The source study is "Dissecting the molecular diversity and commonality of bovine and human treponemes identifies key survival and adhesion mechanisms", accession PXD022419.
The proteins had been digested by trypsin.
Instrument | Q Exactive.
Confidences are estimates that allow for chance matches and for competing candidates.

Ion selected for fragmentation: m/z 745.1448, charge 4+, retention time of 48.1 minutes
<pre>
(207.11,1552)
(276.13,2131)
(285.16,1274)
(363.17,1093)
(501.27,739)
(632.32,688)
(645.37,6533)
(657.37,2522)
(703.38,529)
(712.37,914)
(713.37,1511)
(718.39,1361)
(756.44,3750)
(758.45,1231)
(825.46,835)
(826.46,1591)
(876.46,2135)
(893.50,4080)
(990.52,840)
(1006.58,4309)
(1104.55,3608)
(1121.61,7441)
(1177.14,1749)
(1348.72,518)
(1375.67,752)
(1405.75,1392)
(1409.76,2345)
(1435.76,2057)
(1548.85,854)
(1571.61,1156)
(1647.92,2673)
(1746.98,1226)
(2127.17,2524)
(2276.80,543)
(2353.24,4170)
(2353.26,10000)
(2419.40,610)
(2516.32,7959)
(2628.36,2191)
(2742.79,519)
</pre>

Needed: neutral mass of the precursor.
Taking the proton mass 1.00728 off the m/z and then multiplying by 4 gives 2976.550 Da.

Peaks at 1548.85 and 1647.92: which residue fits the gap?
The residue matching the gap of 99.07 is valine (V), residue mass 99.07.

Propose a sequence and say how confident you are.
  VSFQYPEHDKVVLSNIDLHVRPEQK	0.99

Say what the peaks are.
2353.26	y20
2516.32	y21
1121.61	y9
1006.58	y8
893.50	y7
756.44	y6
1647.92	y14
2127.17	y18
657.37	y5
876.46	y7-NH3
276.13	internal FQ
1435.76	y12
1177.14	y20++
718.39	y12++
1746.98	y15
363.17	internal SFQ
1548.85	y13
501.27	y4
1348.72	y11

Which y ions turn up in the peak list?
y4, y5, y6, y7, y8, y9, y11, y12, y13, y14, y15, y18, y20 and y21.

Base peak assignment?
m/z 2353.26 represents y20, namely the last 20 residues (PEHDKVVLSNIDLHVRPEQK), charge 1+.

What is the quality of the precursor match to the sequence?
theoretical_mz=745.1437; error=+1.5 ppm.

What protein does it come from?
Uncharacterized ABC transporter ATP-binding protein YwjA (ywjA, A0A0B7GYR9, Treponema phagedenis), residues 353 to 377 (other genes whose proteins hold it: 1).